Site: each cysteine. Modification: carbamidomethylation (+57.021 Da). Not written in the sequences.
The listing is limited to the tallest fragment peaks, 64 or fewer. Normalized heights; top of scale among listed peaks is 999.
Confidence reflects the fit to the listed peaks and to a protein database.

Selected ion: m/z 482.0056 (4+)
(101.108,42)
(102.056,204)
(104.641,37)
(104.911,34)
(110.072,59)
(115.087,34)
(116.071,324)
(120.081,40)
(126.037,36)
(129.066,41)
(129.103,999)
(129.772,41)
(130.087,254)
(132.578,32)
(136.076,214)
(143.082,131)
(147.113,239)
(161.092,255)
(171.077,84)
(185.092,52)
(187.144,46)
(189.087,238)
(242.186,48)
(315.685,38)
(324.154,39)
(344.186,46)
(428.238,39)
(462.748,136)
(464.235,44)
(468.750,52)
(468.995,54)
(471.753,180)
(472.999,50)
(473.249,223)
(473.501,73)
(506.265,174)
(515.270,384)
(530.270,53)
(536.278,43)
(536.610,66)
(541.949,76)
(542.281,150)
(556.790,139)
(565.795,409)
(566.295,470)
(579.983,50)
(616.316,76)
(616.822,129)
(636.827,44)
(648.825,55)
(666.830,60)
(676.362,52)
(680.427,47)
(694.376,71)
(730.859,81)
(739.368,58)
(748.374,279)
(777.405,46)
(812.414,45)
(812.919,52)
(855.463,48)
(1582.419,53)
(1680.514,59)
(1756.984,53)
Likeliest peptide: STIKYTTTSSSSRKSYK, 0.99
Modified residues: none; Chemical formula: C82H137N23O30; Monoisotopic mass: 1923.9902 Da; Precursor mass error: +1.6 ppm; Order taken from the database: S1-T2, Y5-T6, S11-Y16
Peak assignments: 147.113 is y1 | 855.463 is y7 | 428.238 is y7(2+) | 471.753 is y8(2+) | 515.270 is y9(2+) | 565.795 is y10(2+) | 616.316 is y11(2+) | 748.374 is y13(2+) | 812.414 is y14(2+) | 541.949 is y14(3+) | 189.087 is b2 | 694.376 is b6 | 129.103 is y1-18 | 130.087 is y1-17 | 462.748 is y8-18(2+) | 506.265 is y9-18(2+) | 556.790 is y10-18(2+) | 739.368 is y13-18(2+) | 171.077 is b2-18 | 676.362 is b6-18 | 777.405 is b7-18 | 161.092 is a2 | 242.186 is internal IK | 101.108 is imm(K) | 136.076 is imm(Y) | 566.295 is y10(2+)+i | 812.919 is y14(2+)+i

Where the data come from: The sample was taken from Homo sapiens. The sample: method: Q Exactive, LC-MS/MS. Fragmentation was carried out by HCD.